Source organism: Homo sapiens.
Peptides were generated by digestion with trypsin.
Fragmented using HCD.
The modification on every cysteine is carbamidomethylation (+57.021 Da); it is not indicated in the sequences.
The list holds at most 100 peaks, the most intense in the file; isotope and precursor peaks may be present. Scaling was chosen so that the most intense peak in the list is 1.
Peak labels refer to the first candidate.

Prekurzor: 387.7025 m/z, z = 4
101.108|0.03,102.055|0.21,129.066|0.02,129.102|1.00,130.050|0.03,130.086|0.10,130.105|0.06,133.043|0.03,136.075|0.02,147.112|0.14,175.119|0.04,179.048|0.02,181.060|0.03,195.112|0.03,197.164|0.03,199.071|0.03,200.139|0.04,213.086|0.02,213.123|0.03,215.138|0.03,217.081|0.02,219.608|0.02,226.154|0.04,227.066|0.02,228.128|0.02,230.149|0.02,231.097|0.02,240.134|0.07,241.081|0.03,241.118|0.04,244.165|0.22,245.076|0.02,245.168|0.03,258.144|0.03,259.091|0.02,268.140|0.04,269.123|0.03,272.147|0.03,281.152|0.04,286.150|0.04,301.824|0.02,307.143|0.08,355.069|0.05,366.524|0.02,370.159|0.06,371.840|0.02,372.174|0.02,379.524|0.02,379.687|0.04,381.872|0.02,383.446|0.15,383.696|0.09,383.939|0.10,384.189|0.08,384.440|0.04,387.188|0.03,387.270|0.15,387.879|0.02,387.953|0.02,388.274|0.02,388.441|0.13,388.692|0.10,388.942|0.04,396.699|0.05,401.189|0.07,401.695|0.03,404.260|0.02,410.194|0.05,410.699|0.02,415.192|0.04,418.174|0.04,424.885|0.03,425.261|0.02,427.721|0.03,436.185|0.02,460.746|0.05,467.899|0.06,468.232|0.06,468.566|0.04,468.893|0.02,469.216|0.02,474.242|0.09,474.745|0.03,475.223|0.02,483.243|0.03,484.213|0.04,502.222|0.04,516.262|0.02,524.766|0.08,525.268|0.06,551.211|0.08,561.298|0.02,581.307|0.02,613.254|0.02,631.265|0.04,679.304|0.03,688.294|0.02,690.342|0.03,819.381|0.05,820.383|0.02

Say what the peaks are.
147.11 = y1 +K; 561.30 = y4 +ERE; 281.15 = y4^2+; 690.34 = y5 +E; 819.38 = y6 +E; 410.19 = y6^2+; 474.24 = y7^2+ +K; 524.77 = y8^2+ +T; 581.31 = y9^2+ +I; 258.14 = b2 +KE; 424.89 = b10^3+; 467.90 = b11^3+ +E; 129.10 = y1-H2O; 130.09 = y1-NH3; 272.15 = y4-H2O^2+; 401.19 = y6-H2O^2+; 240.13 = b2-H2O; 241.12 = b2-NH3; 370.16 = b3-NH3; 483.24 = b4-NH3; 101.11 = a1; 230.15 = a2; 383.45 = precursor-NH3^4+; 372.17 = internal-EEI; 387.19 = internal-KEE; 415.19 = internal-EER; 102.06 = imm. E; 130.11 = y1-H2O isotope; 383.70 = precursor-NH3^4+ isotope; 401.70 = y6-H2O^2+ isotope; 410.70 = y6^2+ isotope; 468.23 = b11^3+ isotope; 468.57 = b11^3+ 2nd isotope; 474.75 = y7^2+ isotope; 525.27 = y8^2+ isotope; 820.38 = y6 isotope

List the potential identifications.
KEEITKEEEREK - 0.99

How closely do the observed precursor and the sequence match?
We calculate m/z 387.7032, so the error is -1.9 ppm.

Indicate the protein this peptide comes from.
RNA-binding protein 26 (RBM26, Q5T8P6), residues 107 to 118.